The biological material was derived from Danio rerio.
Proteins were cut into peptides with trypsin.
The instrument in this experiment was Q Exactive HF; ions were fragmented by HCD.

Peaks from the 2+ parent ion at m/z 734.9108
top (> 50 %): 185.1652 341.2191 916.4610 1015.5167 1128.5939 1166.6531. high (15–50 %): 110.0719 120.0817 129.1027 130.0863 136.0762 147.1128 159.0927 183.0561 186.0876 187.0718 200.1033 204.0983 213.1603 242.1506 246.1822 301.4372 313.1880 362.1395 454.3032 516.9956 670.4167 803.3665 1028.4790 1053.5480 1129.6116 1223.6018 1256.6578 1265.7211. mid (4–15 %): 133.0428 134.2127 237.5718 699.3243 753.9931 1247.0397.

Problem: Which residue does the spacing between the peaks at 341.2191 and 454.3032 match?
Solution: It works out to 113.0841, which fits leucine or isoleucine (L/I) (residue mass 113.0841).

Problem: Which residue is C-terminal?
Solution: Residue: glycine (G).

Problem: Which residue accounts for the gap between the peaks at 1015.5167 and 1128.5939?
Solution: The difference is 113.0772, which corresponds to leucine or isoleucine (L/I), residue mass 113.0841.

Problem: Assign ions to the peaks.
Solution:
204.0983 y(2) +QG
803.3665 y(7)
1015.5167 y(9) +VI
1128.5939 y(10) +I
1256.6578 y(11) +Q
213.1603 b(2) +VI
341.2191 b(3) +Q
454.3032 b(4) +I
1166.6531 b(10)
1265.7211 b(11) +V
186.0876 y(2)-H2O
187.0718 y(2)-NH3
185.1652 a(2)
242.1506 internal IQ

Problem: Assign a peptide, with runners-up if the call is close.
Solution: VIQIVINRDDVQG (99%)

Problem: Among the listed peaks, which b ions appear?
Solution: b2, b3, b4, b10 and b11.

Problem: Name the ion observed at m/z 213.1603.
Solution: m/z 213.1603: b(2), the first 2 residues (VI), charge 1+.

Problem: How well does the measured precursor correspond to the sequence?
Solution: The deviation from the calculated m/z of 734.9095 is +1.7 ppm.

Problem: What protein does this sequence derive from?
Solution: AP-2 complex subunit alpha (ap2a1, A0AB32TP30), residues 465 to 477.